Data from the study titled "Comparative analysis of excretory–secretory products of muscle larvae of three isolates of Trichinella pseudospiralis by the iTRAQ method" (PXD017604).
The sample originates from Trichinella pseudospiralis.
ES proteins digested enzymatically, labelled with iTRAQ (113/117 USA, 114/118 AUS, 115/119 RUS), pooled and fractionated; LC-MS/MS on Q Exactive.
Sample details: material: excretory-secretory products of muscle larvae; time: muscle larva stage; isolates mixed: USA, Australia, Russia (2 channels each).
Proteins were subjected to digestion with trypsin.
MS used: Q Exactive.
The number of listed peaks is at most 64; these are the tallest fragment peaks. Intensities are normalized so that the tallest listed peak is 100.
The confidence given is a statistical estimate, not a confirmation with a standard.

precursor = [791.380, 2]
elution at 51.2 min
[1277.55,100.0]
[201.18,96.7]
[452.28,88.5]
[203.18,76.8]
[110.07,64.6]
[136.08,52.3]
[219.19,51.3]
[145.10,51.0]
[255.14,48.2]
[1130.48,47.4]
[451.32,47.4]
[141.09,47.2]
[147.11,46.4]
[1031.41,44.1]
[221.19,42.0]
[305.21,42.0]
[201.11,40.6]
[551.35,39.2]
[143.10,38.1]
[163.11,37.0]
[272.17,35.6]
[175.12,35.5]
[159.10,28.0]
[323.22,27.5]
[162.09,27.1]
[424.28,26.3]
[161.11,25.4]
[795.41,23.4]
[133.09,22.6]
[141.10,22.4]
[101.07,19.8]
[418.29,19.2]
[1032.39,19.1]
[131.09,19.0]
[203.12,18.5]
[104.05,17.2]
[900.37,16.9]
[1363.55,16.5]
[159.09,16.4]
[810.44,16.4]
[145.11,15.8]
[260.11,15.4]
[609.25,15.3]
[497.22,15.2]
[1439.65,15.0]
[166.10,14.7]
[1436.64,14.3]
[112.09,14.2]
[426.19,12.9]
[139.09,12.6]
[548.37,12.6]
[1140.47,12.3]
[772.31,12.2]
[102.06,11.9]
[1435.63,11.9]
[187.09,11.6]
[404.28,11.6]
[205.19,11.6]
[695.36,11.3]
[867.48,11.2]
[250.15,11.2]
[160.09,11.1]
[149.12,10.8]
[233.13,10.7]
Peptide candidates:
1. (itraq8)-FVMQYTSC(mmts)PR: high, 99%
Modifications: an iTRAQ 8-plex tag on the N-terminus and methylthio (MMTS) blocking on C8
Observed mass: 1580.745 Da
Order not shown by the fragments: T6-C8
Peak identities: 101.07: imm Q, 104.05: imm M, 112.09: imm R-17, 136.08: imm Y, 175.12: y1, 255.14: y2-17, 272.17: y2, 424.28: a1, 452.28: b1, 551.35: b2, 609.25: y5, 772.31: y6, 810.44: b4, 900.37: y7, 1031.41: y8, 1130.48: y9